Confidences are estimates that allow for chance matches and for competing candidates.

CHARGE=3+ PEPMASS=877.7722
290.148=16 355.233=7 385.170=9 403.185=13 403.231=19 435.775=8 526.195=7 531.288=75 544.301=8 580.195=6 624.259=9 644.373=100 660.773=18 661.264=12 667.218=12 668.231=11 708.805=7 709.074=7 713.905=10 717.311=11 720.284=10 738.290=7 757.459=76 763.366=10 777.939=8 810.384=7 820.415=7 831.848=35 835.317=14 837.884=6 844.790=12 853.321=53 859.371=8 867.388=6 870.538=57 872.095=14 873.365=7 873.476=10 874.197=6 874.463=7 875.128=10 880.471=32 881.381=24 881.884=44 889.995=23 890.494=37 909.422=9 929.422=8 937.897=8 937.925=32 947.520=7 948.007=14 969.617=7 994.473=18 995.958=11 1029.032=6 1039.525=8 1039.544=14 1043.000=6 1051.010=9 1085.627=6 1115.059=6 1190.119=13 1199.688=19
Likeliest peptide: SVSEN[Deamidated]GYDPQQNLNDVLLLQLDR - good, 95%
Modifications: deamidation on N5
Molecular formula: C112H179N31O42
Calculated mass: 2630.2824 Da
Error: +4.7 ppm
Bonds covered: 11 of 22
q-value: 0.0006
Protein match: Azurocidin (AZU1, A0AAA9RU90)
Residues: 306-328
Species: Bos taurus
Order not fixed by the main ion series: S1-E4, N5-G6, P9-D15, D22-R23
Matched peaks: 290.148 [y2], 403.231 [y3], 531.288 [y4], 644.373 [y5], 757.459 [y6], 870.538 [y7], 435.775 [y7^2], 969.617 [y8], 889.995 [y15^2], 947.520 [y16^2], 1029.032 [y17^2], 1115.059 [y19^2], 403.185 [b4], 738.290 [b7], 853.321 [b8], 385.170 [b4-H2O], 720.284 [b7-H2O], 835.317 [b8-H2O], 872.095 [p-NH3^3], 355.233 [int. LLQ], 890.494 [y15^2 iso1]

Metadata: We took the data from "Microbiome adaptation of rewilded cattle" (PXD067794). Source organism: Bos taurus. Digestion protease: trypsin. The instrument was timsTOF Pro.